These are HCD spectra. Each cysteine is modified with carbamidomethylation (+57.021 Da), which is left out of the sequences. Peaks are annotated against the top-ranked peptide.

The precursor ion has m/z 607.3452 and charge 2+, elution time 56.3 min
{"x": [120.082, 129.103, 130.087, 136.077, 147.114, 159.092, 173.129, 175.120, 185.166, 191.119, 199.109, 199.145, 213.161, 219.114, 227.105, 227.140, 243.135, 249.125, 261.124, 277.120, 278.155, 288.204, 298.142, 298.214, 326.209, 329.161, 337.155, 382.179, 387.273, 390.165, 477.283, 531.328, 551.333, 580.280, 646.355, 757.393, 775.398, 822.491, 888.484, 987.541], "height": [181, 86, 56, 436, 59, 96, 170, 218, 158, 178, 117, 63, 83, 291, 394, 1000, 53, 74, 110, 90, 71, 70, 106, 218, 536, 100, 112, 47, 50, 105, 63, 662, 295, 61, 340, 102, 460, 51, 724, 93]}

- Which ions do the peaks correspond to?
  y1 175.120, y2 288.204, y3 387.273, y5 531.328, y6 646.355, y7 775.398, y8 888.484, b2 227.140, b3 326.209, y7-18 757.393, a2 199.145, a3 298.214, int(LV-28) 185.166, int(LV) 213.161, int(LE) 243.135

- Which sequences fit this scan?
  (ac)-ALVLEDGSVLR
Estimated confidence: secure

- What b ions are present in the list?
  b2 and b3.